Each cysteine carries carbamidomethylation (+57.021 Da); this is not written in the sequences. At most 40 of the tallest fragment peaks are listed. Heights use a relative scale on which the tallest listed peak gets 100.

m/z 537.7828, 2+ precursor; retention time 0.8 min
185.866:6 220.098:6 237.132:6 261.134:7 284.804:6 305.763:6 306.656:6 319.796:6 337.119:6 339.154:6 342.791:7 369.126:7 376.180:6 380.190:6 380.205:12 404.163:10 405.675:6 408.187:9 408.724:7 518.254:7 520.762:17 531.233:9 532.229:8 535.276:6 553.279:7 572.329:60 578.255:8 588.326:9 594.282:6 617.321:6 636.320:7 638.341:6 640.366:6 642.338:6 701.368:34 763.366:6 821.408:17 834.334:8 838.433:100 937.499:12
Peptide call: HVHEHLFR
Assignment confidence: 0.99
Modifications: none | Chemical formula: C49H71N17O11 | Calculated monoisotopic mass: 1073.5519 Da | Precursor error: -0.8 ppm | Share of listed intensity explained: 50% | Bonds covered: 4 of 7 | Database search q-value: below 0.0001 | Observed mass: 1073.551 Da
Assignments:
mz,ion
572.329,y4
701.368,y5 +E
838.433,y6 +H
937.499,y7 +V
237.132,b2 +HV
821.408,y6-17
380.190,EHL internal

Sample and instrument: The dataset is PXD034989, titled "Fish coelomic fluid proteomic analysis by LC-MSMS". The sample was digested using trypsin. The mass spectrometer was timsTOF Pro.